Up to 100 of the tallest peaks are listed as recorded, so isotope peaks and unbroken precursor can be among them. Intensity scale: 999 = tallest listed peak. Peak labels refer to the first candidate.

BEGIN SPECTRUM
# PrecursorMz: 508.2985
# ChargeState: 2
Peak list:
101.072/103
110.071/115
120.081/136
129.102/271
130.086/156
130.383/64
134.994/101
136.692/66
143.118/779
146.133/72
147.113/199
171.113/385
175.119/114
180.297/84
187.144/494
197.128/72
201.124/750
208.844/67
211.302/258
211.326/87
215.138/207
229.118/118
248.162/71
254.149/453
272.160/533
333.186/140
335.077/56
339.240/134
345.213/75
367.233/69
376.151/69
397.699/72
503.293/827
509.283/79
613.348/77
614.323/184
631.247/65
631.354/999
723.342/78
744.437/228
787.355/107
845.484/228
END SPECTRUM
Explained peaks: y6 631.354 | y5 503.293 | a2 143.118 | b3 272.160 | internal LT-CO 187.144 | b3-H2O 254.149 | b2 171.113 | y7 744.437 | y8 845.484 | internal LT 215.138 | y6-NH3 614.323 | y3 333.186 | y1 175.119 | imm Q 101.072 | y6-H2O 613.348 | internal LT-H2O 197.128 | b4-H2O 367.233
Peptide: GLTIQGITGR (confidence 0.99)
Molecular formula: C43H78N14O14 | Share of listed intensity explained: 64% | Bonds covered: 6 of 9 | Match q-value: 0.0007 | Protein: L-threonine 3-dehydrogenase (tdh, O31776) | Location: 286-295 | Taxon: Bacillus subtilis | Precursor neutral mass: 1014.582 Da | Residues the ladder does not order: G1-L2, G6-I7, T8-G9

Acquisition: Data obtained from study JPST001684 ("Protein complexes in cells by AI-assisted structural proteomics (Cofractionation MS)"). Sample source (organism): Bacillus subtilis subsp. subtilis str. 168. Recorded for this sample: strain: 168. The enzyme used for digestion was trypsin. MS instrument: Q Exactive.